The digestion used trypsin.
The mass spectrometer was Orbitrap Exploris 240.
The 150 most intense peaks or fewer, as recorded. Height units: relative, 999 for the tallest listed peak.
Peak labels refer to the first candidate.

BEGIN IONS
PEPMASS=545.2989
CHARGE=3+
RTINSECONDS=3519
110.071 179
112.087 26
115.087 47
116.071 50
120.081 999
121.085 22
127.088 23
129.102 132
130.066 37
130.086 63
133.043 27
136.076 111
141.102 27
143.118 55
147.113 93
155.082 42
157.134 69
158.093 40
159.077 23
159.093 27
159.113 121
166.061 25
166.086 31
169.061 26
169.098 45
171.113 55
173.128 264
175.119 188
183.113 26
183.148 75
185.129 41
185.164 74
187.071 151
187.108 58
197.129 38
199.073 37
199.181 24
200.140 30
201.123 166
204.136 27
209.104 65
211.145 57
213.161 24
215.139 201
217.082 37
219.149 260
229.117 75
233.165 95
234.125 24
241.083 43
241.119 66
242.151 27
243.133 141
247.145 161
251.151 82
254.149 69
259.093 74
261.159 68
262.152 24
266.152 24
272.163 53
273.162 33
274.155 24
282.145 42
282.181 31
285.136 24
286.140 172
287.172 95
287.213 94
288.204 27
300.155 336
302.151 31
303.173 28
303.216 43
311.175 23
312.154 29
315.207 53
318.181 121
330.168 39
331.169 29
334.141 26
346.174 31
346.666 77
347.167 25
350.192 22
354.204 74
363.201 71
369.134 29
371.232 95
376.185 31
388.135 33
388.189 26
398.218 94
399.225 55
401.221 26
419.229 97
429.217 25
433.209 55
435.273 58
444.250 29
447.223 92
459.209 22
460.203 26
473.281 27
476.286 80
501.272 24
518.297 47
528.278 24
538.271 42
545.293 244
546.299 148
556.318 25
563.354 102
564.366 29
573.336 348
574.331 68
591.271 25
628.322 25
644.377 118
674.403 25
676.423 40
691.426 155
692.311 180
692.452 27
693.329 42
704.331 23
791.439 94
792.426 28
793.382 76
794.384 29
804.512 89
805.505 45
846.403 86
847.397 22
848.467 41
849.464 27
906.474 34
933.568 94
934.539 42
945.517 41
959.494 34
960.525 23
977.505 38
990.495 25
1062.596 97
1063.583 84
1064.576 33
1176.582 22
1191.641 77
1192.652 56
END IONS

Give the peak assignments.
[(112.09, "imm. R-NH3"), (120.08, "imm. F"), (121.09, "imm. F isotope"), (129.10, "y(1)-H2O"), (130.09, "y(1)-NH3"), (147.11, "y(1)"), (200.14, "y(3)-NH3 2+"), (215.14, "a(2)"), (243.13, "b(2)"), (303.22, "y(2)"), (312.15, "b(3)-H2O"), (330.17, "b(3)"), (388.14, "int. EEE"), (459.21, "int. ESLE"), (674.40, "y(5)-NH3"), (691.43, "y(5)"), (804.51, "y(6)"), (933.57, "y(7)"), (1062.60, "y(8)"), (1191.64, "y(9)"), (1192.65, "y(9) isotope")]

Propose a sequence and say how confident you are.
IESLEEEIQFLRK
How sure: high
Lower-ranked matches: none in contention

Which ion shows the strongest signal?
Assignment for m/z 120.081: imm. F, i.e. the immonium ion of phenylalanine.